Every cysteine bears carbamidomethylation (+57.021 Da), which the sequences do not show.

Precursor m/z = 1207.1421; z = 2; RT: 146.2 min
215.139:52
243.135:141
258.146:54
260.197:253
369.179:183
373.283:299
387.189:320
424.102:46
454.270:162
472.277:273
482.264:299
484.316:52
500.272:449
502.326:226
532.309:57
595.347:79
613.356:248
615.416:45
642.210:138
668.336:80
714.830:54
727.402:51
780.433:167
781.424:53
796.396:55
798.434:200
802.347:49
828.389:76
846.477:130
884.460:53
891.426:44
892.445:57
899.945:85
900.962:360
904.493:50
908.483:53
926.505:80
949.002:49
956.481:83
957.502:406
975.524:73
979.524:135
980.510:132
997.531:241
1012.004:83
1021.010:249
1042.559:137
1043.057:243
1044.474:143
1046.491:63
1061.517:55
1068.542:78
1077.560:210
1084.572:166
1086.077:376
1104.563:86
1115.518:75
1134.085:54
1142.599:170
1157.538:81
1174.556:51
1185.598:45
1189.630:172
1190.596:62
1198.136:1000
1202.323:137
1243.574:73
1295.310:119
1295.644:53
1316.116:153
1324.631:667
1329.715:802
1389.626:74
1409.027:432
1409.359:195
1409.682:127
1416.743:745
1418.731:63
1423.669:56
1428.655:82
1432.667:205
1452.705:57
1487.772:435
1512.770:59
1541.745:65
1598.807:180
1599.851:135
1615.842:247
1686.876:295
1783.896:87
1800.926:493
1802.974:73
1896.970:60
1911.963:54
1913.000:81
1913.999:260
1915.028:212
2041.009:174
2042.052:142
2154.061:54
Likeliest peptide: EISGIINAQASPKEECALEIIK, probability 99%
Calculated mass: 2412.2570 Da
Precursor error: +5.2 ppm
Explained intensity: 72%
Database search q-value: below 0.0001
Protein match: 11-beta-hydroxysteroid dehydrogenase 1 (Hsd11b1, P50172)
Neutral mass: 2412.270 Da
Order taken from the database: P12-K13, C16-A17
Identified fragments:
1198.136  precursor-H2O^2
1329.715  y11
1416.743  y12
1800.926  y16
500.272  b5
1487.772  y13
957.502  y17^2
1086.077  y20^2
900.962  y16^2
387.189  b4
482.264  b5-H2O
373.283  y3
1686.876  y15
472.277  a5
1913.999  y17
260.197  y2
1021.010  b19^2
613.356  b6
1615.842  y14
1043.057  y19^2 isotope
997.531  b10
502.326  y4
1077.560  b20^2
798.434  b8
369.179  b4-H2O
1598.807  y14-NH3
2041.009  b19
1142.599  y21^2
780.433  b8-H2O
1084.572  b11
243.135  b2
1042.559  y19^2
979.524  b10-H2O
980.510  b10-NH3
846.477  y7
1783.896  y16-NH3
1104.563  y9
899.945  b17^2
956.481  b18^2
1012.004  b19-H2O^2
926.505  b9
595.347  b6-H2O
1068.542  b20-H2O^2
975.524  y8
1896.970  y17-NH3
892.445  y16-NH3^2
1134.085  b21^2
2154.061  b20
1911.963  b18
258.146  internal-KE
781.424  b8-NH3
908.483  b9-H2O
215.139  a2
484.316  y4-H2O
727.402  b7
949.002  y17-NH3^2
615.416  y5
891.426  b17-NH3^2

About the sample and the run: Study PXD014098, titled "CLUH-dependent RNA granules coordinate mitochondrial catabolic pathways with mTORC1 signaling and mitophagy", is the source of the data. Sample organism: Mus musculus. Sample details: material: primary hepatocytes; genotype: liver-specific Cluh knockout. Digestion was done with trypsin. Spectra were acquired by HCD fragmentation; the instrument was Q Exactive.